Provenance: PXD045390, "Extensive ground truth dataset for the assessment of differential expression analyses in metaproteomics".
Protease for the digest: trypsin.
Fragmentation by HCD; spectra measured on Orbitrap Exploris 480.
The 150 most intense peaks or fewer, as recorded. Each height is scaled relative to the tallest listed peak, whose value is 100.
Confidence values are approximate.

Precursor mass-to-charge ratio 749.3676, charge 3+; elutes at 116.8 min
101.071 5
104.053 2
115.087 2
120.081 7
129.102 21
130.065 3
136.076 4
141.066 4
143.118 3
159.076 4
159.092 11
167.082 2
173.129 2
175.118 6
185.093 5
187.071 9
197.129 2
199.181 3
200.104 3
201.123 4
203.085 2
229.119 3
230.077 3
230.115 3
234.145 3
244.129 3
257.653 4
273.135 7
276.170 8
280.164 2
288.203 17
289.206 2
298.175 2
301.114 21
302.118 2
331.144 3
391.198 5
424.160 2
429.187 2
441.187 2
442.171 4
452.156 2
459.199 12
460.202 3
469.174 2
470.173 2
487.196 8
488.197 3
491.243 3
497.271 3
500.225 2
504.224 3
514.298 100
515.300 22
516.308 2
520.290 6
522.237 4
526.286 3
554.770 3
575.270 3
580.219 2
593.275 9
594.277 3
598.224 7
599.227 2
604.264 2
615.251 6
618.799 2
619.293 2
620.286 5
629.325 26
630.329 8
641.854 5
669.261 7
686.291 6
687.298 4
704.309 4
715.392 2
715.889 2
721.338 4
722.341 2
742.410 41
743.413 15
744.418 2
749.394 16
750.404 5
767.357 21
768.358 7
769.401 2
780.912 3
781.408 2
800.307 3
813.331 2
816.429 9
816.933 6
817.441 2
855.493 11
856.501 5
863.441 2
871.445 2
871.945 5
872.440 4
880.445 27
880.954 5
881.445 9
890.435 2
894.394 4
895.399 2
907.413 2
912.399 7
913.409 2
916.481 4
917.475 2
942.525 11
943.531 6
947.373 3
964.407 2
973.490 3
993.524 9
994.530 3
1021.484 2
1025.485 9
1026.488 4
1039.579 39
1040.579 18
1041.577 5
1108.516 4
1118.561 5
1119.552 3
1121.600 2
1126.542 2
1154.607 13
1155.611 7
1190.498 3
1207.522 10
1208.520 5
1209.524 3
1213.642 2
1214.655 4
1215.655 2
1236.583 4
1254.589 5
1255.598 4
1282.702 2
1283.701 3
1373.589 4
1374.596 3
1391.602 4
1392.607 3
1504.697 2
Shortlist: {"ADNWQAMFKDPSILDPEIR": 0.99}
Modified residues: none | Chemical formula: C100H152N26O31S | Calculated mass: 2245.0838 Da | Precursor error: -1.2 ppm | Share of listed intensity explained: 71% | Bond coverage: 16 of 18 | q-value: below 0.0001 | Measured neutral mass: 2245.081 Da
Ion assignments: {"514.298": "y4", "742.410": "y6", "1039.579": "y9", "880.445": "y15^2+", "629.325": "y5", "515.300": "y4 13C", "301.114": "b3", "1040.579": "y9 13C", "288.203": "y2", "743.413": "y6 13C", "1154.607": "y10", "459.199": "a4", "942.525": "y8", "159.092": "W immonium", "855.493": "y7", "1207.522": "b10", "187.071": "b2", "816.429": "y14^2+", "276.170": "int FK", "487.196": "b4", "630.329": "y5 13C", "669.261": "b6-17", "1155.611": "y10 13C", "598.224": "b5-17", "120.081": "F immonium", "520.290": "y9^2+", "175.118": "y1", "686.291": "b6", "615.251": "b5", "943.531": "y8 13C", "816.933": "y14^2+ 13C", "185.093": "int PS", "1208.520": "b10 13C", "871.945": "y15-17^2+", "641.854": "y11^2+", "391.198": "int FKD", "101.071": "Q immonium", "856.501": "y7 13C", "880.954": "y15^2+ 13C", "1041.577": "y9 13C2", "1391.602": "b12", "257.653": "y4^2+", "872.440": "y15-17^2+ 13C", "159.076": "a2", "201.123": "int SI", "522.237": "int MFKD", "1373.589": "b12-18", "687.298": "b6 13C", "800.307": "b7-17", "1392.607": "b12 13C", "1190.498": "b10-17", "973.490": "y16^2+", "1374.596": "b12-18 13C", "230.077": "int DN", "1283.701": "y11 13C", "947.373": "b8-17", "244.129": "int KD", "460.202": "a4 13C", "780.912": "y13^2+", "497.271": "y4-17", "229.119": "int LD", "526.286": "int PSILD", "200.104": "int QA", "1209.524": "b10 13C2", "331.144": "int QAM", "715.889": "y12^2+ 13C", "298.175": "int PSI", "167.082": "int PS-18", "817.441": "y14^2+ 13C2", "104.053": "M immonium", "280.164": "int PSI-18", "516.308": "y4 13C2", "1504.697": "b13", "289.206": "y2 13C", "429.187": "int NWQ", "964.407": "b8", "871.445": "y15-18^2+", "599.227": "b5-17 13C", "203.085": "int AM", "715.392": "y12^2+", "500.225": "int NWQA", "1282.702": "y11", "302.118": "b3 13C", "604.264": "b10^2+", "781.408": "y13^2+ 13C", "744.418": "y6 13C2", "173.129": "int SI-28"}
Looks chimeric with: SGDDITHSVLTQIIFEQESK/3 at m/z 749.71, with y2 234.145, b5 488.197, y4 491.243, y5 620.286, y6 767.357, b8 813.331, b9 912.399, y8 993.524, b10 1025.485, b11 1126.542, b12 1254.589